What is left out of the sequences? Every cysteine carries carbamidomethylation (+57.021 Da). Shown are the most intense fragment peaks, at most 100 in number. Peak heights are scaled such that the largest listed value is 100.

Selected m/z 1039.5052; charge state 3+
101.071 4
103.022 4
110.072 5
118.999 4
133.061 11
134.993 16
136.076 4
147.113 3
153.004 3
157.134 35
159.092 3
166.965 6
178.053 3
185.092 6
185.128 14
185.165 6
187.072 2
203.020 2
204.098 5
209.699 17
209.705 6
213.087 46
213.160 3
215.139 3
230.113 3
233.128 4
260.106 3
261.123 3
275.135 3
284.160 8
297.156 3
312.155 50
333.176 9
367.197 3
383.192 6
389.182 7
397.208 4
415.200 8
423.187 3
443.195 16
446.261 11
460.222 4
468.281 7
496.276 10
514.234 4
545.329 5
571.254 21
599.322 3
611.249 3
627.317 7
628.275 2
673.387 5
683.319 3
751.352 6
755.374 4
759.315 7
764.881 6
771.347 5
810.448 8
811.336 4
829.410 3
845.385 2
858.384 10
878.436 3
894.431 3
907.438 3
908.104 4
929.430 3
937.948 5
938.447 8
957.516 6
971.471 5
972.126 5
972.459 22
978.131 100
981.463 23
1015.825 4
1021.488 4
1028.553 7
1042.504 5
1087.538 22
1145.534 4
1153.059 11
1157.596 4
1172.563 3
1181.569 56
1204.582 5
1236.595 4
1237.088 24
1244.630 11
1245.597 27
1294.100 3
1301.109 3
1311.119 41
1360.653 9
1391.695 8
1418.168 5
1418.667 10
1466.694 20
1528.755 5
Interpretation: ALPDVMQGMVLSSMQHFSEAFHQVLGEK - 99%
Modifications: none | Formula: C137H214N36O41S3 | Calculated mass: 3115.4929 Da | Source protein: BCL11 transcription factor A (BCL11A, Q9H165) | Organism: Homo sapiens | Neutral mass: 3115.494 Da | Order not shown by the fragments: M14-Q15, G26-E27
Annotation: 101.071 immonium Q; 110.072 immonium H; 147.113 y1; 157.134 a2; 185.092 int(PD-CO); 185.128 b2; 185.165 int(VL-CO); 187.072 int(GE); 213.087 int(PD); 213.160 int(VL); 260.106 int(MQ); 312.155 int(PDV); 333.176 y3; 397.208 b4; 443.195 int(PDVM); 446.261 y4; 468.281 a5; 496.276 b5; 545.329 y5; 571.254 int(PDVMQ); 599.322 a6; 627.317 b6; 628.275 int(PDVMQG); 673.387 y6; 755.374 b7; 764.881 y13++; 810.448 y7; 894.431 y15++; 929.430 y16-NH3++; 937.948 y16++; 938.447 y16++ iso1; 957.516 y8; 972.459 y17-H2O++; 978.131 y26+++; 981.463 y17++; 1015.825 y27+++; 1028.553 y9; 1042.504 b10; 1087.538 y19++; 1153.059 y20++; 1157.596 y10; 1172.563 y21-H2O++; 1181.569 y21++; 1236.595 y22-H2O++; 1237.088 y22-NH3++; 1244.630 y11; 1245.597 y22++; 1311.119 y23++; 1360.653 y24++; 1391.695 y12; 1418.168 y25++; 1418.667 y25++ iso1; 1466.694 y26++; 1528.755 y13

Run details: Organism: Homo sapiens. Sample details: strain: U2OS; material: cells; extract: SUMO-modified peptides enriched; method: Q Exactive HF, unfractionated; fraction: unfractionated. Enzyme: trypsin. Spectra were acquired by HCD fragmentation.